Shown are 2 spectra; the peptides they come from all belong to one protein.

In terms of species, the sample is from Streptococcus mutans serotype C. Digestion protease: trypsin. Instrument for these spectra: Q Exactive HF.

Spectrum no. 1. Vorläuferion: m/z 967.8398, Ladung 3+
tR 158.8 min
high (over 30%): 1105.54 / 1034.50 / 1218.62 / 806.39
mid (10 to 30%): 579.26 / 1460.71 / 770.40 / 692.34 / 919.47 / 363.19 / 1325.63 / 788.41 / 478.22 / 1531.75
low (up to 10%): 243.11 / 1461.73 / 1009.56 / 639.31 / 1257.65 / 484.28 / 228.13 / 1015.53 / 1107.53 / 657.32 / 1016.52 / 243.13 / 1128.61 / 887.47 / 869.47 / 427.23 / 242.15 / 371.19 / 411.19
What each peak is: 363.19 y3; 478.22 y4; 579.26 y5; 692.34 y6; 806.39 y7; 919.47 y8; 1034.50 y9; 1105.54 y10; 1218.62 y11; 1460.71 y13; 1531.75 y14; 228.13 b3; 788.41 b9; 887.47 b10; 1015.53 b12; 1128.61 b13; 1257.65 b14; 657.32 b8-H2O; 770.40 b9-H2O; 869.47 b10-H2O; 242.15 internal-QL; 243.11 internal-NQ; 243.13 internal-IE; 371.19 internal-AGIE; 427.23 internal-LANQ
Candidates: {"GLGSSSSVIVAGIELANQLADLNLTDSEK": "99%"}

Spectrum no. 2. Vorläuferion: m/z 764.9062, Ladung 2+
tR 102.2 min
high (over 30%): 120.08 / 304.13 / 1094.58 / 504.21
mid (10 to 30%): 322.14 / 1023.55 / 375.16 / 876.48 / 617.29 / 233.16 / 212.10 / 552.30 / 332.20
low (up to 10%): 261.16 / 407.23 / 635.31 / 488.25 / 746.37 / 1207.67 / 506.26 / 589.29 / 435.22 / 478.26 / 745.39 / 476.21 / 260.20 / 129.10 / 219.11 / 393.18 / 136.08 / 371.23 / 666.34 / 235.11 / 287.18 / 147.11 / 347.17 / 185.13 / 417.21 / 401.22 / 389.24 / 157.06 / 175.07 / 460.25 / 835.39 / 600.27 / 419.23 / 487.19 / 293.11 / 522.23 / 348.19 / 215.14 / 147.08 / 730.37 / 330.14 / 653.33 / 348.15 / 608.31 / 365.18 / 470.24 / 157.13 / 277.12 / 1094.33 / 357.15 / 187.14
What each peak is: 147.11 y1; 260.20 y2; 389.24 y3; 552.30 y4; 666.34 y5; 876.48 y7; 1023.55 y8; 1094.58 y9; 1207.67 y10; 175.07 b2; 322.14 b3; 435.22 b4; 506.26 b5; 653.33 b6; 129.10 y1-H2O; 371.23 y3-H2O; 745.39 y6-H2O; 746.37 y6-NH3; 157.06 b2-H2O; 304.13 b3-H2O; 417.21 b4-H2O; 488.25 b5-H2O; 635.31 b6-H2O; 147.08 a2; 407.23 a4; 478.26 a5; 157.13 internal-IA-CO; 185.13 internal-IA; 212.10 internal-PN; 219.11 internal-AF; 233.16 internal-FI-CO; 235.11 internal-SF; 261.16 internal-FI; 293.11 internal-YE; 332.20 internal-FIA; 375.16 internal-PNY; 419.23 internal-SFIA; 504.21 internal-PNYE; 617.29 internal-PNYEL; 120.08 imm F; 136.08 imm Y
Candidates: {"SSFIAFIPNYELK": "99%"}

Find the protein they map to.
Homoserine kinase (thrB, Q8DUG4).

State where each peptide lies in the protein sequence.
GLGSSSSVIVAGIELANQLADLNLTDSEK (82-110), SSFIAFIPNYELK (152-164).

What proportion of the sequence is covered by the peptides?
42 of 288 residues covered (15%).